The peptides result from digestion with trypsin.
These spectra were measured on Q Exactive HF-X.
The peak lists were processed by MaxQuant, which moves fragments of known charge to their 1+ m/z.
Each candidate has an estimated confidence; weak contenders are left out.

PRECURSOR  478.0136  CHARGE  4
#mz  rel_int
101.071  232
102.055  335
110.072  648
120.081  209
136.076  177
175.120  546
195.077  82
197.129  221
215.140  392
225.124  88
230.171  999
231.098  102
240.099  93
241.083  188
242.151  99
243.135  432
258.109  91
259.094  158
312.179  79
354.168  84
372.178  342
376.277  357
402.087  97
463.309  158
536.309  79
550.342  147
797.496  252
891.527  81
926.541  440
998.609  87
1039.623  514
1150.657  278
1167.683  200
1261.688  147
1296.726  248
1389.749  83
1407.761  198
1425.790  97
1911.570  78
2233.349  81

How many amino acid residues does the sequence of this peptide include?
Residues: 13.

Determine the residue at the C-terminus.
Residue: arginine (R).

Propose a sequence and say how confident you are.
IEELQEQLEQK(+229.16)HR, probability 99%

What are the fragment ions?
  101.071 imm(Q)
  102.055 imm(E)
  110.072 imm(H)
  175.120 y1
  215.140 a2
  225.124 b2-H2O
  230.171 intact tag
  231.098 internal EE-CO
  240.099 internal QE-H2O
  241.083 internal EE-H2O
  242.151 internal LQ
  243.135 b2
  258.109 internal QE
  259.094 internal EE
  312.179 y2
  354.168 b3-H2O
  372.178 b3
  797.496 y4
  926.541 y5
  1039.623 y6
  1150.657 y7-NH3
  1167.683 y7
  1296.726 y8
  1407.761 y9-NH3

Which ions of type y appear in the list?
y1, y2, y4, y5, y6, y7 and y8.

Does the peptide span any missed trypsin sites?
Yes; the enzyme missed 1, after K11.

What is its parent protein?
Protein Hook homolog 1 (HOOK1, Q9UJC3), residues 489 to 501.

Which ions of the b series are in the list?
b2 and b3.